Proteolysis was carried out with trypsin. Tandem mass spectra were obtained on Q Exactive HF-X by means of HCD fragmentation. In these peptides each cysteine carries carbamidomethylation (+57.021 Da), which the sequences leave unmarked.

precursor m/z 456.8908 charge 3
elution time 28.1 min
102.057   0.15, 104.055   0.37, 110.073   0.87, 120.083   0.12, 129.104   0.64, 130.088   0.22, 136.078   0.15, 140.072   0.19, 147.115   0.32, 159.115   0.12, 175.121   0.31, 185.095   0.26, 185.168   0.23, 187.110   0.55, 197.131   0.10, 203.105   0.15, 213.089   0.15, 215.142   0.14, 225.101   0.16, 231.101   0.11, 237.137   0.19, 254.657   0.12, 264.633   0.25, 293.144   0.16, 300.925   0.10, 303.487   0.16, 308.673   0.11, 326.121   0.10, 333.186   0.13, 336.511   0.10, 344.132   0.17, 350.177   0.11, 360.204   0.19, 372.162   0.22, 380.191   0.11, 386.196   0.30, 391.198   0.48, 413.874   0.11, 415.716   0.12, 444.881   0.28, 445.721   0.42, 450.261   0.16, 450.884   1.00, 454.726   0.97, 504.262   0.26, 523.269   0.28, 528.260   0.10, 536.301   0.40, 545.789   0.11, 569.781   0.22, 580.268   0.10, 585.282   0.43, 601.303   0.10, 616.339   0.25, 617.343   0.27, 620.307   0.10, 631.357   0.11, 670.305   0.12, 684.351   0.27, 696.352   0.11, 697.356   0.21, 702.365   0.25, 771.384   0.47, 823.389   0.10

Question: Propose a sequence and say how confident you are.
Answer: ETMVHSVGHSER, very high, 99%

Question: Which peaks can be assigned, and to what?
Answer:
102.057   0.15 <a_1>, 104.055   0.37 <imm M>, 110.073   0.87 <imm H>, 120.083   0.12 <?>, 129.104   0.64 <?>, 130.088   0.22 <?>, 136.078   0.15 <?>, 140.072   0.19 <?>, 147.115   0.32 <?>, 159.115   0.12 <int SV-CO>, 175.121   0.31 <y_1>, 185.095   0.26 <?>, 185.168   0.23 <?>, 187.110   0.55 <int SV>, 197.131   0.10 <?>, 203.105   0.15 <a_2>, 213.089   0.15 <b_2-H2O>, 215.142   0.14 <?>, 225.101   0.16 <int HS>, 231.101   0.11 <b_2>, 237.137   0.19 <int VH>, 254.657   0.12 <?>, 264.633   0.25 <y_4^2+>, 293.144   0.16 <y_5^2+>, 300.925   0.10 <?>, 303.487   0.16 <?>, 308.673   0.11 <?>, 326.121   0.10 <?>, 333.186   0.13 <?>, 336.511   0.10 <y_9^3+>, 344.132   0.17 <b_3-H2O>, 350.177   0.11 <?>, 360.204   0.19 <?>, 372.162   0.22 <?>, 380.191   0.11 <y_10^3+>, 386.196   0.30 <y_7^2+>, 391.198   0.48 <y_3>, 413.874   0.11 <y_11^3+>, 415.716   0.12 <?>, 444.881   0.28 <?>, 445.721   0.42 <y_8-H2O^2+>, 450.261   0.16 <?>, 450.884   1.00 <precursor-H2O^3+>, 454.726   0.97 <y_8^2+>, 504.262   0.26 <y_9^2+>, 523.269   0.28 <?>, 528.260   0.10 <y_4>, 536.301   0.40 <?>, 545.789   0.11 <?>, 569.781   0.22 <y_10^2+>, 580.268   0.10 <b_5-H2O>, 585.282   0.43 <y_5>, 601.303   0.10 <?>, 616.339   0.25 <?>, 617.343   0.27 <?>, 620.307   0.10 <y_11^2+>, 631.357   0.11 <?>, 670.305   0.12 <?>, 684.351   0.27 <y_6>, 696.352   0.11 <?>, 697.356   0.21 <?>, 702.365   0.25 <?>, 771.384   0.47 <y_7>, 823.389   0.10 <b_8-H2O>